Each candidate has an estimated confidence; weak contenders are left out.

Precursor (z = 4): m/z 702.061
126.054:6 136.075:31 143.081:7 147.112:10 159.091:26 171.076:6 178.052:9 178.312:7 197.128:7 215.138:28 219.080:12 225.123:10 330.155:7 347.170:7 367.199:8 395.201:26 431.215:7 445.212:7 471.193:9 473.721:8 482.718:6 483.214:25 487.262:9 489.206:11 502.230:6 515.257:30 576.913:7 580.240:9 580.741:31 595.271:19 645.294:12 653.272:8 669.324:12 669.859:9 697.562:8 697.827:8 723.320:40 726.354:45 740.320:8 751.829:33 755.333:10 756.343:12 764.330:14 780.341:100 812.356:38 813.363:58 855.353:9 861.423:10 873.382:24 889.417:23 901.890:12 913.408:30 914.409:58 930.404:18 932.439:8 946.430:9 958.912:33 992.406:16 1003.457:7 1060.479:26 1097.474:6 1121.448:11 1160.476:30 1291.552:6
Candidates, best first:
1) REASAPGGYGGGWGGPGGLEHDTEDYGR | 99%
Molecular formula: C119H169N37O43 | Monoisotopic mass: 2804.2175 Da | Explained intensity: 55% | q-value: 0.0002 | Order taken from the database: R1-A5, P16-G17, G18-L19, T23-D25, Y26-R28
Explained peaks: 780.341 (y15(2+)); 726.354 (b8); 723.320 (y13(2+)); 958.912 (y19(2+)); 751.829 (y14(2+)); 136.075 (imm(Y)); 515.257 (b5); 395.201 (y3); 159.091 (imm(W)); 1060.479 (b12); 873.382 (y16(2+)); 889.417 (b9); 930.404 (y18(2+)); 992.406 (y8); 764.330 (y23(3+)); 669.324 (b7); 901.890 (y17(2+)); 489.206 (internal PGGYGG); 1121.448 (y9); 861.423 (a9); 487.262 (a5); 855.353 (y7); 946.430 (b10); 697.562 (precursor-H2O(4+)); 473.721 (b10(2+)); 740.320 (y6); 1003.457 (b11); 445.212 (b9(2+)); 1291.552 (y11); 1097.474 (y22(2+)); 502.230 (b11(2+))

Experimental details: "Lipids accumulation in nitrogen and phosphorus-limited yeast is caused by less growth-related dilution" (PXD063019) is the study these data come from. Species listed for the study: Yarrowia lipolytica and Rhodotorula toruloides. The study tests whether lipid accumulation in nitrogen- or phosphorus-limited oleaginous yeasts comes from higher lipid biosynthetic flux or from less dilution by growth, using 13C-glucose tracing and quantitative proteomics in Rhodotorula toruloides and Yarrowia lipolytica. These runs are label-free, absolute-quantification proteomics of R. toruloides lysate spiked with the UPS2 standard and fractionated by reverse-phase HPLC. The proteins underwent trypsin digestion. MS/MS fragmentation: HCD.